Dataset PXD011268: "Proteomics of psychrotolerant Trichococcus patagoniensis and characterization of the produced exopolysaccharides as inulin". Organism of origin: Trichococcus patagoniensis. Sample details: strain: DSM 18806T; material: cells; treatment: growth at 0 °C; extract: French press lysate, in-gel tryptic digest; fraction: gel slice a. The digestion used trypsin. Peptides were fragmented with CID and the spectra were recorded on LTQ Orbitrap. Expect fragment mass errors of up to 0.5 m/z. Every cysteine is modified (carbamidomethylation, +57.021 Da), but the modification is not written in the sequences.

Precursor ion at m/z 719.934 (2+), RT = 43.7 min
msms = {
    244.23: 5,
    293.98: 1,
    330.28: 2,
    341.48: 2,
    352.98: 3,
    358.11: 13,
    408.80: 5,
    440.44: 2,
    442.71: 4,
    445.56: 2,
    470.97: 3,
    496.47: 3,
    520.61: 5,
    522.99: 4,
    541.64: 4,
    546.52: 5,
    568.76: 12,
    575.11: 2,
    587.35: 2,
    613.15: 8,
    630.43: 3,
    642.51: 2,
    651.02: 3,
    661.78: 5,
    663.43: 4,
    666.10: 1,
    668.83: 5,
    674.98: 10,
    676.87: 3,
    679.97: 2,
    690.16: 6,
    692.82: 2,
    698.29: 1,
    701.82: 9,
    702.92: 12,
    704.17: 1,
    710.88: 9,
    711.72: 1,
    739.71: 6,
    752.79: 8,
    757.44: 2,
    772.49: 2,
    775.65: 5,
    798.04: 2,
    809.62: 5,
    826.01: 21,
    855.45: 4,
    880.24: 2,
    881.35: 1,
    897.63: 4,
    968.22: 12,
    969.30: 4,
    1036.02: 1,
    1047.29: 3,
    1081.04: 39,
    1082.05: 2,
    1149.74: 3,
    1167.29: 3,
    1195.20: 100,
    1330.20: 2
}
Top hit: LLMLAAQNILNPK
Match probability: 99%
Other contenders: none found
Modifications: none
Calculated monoisotopic mass: 1437.8378 Da
Bonds covered: 4 of 12
Organism: Trichococcus patagoniensis
Measured neutral mass: 1437.853 Da
Order not shown by the fragments: L2-A6, Q7-N8, I9-N11, P12-K13
Fragment annotation: 1195.20 -> b11, 826.01 -> y7, 358.11 -> b3 or y3, 968.22 -> y9 or b9, 710.88 -> prec-H2O 2+, 613.15 -> b6, 663.43 -> y12 2+, 855.45 -> b8, 880.24 -> y8-NH3, 881.35 -> y8-NH3 13C